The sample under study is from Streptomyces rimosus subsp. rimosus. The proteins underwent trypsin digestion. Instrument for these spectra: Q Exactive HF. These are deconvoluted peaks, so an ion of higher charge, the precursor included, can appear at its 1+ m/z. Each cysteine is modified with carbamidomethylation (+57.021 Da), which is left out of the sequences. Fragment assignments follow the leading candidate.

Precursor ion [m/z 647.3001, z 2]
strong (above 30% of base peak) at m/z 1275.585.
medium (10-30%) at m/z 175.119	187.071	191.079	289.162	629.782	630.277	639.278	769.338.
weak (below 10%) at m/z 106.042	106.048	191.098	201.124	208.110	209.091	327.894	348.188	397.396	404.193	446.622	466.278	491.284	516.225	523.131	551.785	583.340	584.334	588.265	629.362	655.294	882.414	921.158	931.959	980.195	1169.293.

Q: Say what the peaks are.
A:
- y1, 175.119
- b2-H2O, 208.110
- b2-NH3, 209.091
- y3, 289.162
- y4, 404.193
- y6, 655.294
- y7, 769.338
- y8, 882.414

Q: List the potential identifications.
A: QPGEINHNDGGR
ID confidence: 0.99

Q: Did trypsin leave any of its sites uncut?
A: Missed sites: 0.

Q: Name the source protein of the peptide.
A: Glutathione transferase FosA (fosA, A0ABY3Z9X8), residues 94 to 105.